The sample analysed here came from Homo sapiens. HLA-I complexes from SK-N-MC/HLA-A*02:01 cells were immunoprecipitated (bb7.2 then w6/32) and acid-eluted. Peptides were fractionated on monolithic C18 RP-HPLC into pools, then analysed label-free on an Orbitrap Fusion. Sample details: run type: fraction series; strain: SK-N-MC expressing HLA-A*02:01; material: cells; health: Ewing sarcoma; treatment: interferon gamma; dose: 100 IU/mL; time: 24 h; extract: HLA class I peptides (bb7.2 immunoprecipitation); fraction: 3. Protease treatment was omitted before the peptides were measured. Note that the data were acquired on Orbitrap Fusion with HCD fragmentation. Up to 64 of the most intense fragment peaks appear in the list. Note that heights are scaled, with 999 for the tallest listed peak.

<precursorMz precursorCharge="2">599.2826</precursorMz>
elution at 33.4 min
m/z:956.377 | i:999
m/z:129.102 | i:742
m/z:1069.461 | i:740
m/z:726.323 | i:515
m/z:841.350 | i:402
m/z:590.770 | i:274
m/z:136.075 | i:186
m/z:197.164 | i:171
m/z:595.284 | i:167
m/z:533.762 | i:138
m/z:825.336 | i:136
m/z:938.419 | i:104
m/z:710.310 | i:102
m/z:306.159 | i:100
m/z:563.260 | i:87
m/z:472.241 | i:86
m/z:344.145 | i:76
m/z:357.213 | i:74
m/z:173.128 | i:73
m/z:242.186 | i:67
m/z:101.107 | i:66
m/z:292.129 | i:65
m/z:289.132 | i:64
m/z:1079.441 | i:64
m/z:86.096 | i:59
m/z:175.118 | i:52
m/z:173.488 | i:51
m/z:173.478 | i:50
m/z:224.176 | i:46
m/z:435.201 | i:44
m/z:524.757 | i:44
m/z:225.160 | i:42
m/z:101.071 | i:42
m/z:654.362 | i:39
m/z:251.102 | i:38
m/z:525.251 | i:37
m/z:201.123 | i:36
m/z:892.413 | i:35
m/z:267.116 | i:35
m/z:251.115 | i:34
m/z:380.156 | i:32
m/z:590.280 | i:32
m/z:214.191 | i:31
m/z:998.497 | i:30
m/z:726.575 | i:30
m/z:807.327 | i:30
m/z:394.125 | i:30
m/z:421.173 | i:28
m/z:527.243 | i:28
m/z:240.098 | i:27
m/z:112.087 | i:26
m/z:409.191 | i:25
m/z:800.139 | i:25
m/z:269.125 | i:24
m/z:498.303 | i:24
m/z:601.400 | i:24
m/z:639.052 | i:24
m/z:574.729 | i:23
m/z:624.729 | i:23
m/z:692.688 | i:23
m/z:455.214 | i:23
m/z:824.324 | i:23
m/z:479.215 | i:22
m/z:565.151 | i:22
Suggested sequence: KLDDYQERM
Match confidence: 0.99
Modifications: none
Chemical formula: C50H80N14O18S
Calculated mass: 1196.5496 Da
Error: +0.9 ppm
Share of listed intensity explained: 63%
Bond coverage: 8 of 8
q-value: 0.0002
Protein: Caprin-1 (CAPRIN1, Q14444)
Species: Homo sapiens
Peak labels: 86.096 is imm. L/I, 101.071 is imm. Q, 101.107 is a_1+, 112.087 is imm. R-NH3, 136.075 is imm. Y, 214.191 is a_2+, 224.176 is b_2-H2O+, 225.160 is b_2-NH3+, 242.186 is b_2+, 289.132 is y_2-NH3+, 292.129 is int YQ, 306.159 is y_2+, 344.145 is int LDD, 357.213 is b_3+, 394.125 is int DDY, 421.173 is int YQE, 435.201 is y_3+, 455.214 is b_4-NH3+, 472.241 is b_4+, 524.757 is b_8++, 563.260 is y_4+, 590.280 is parent-H2O++, 590.770 is parent-NH3++, 726.323 is y_5+, 824.324 is y_6-NH3+, 841.350 is y_6+, 956.377 is y_7+, 1069.461 is y_8+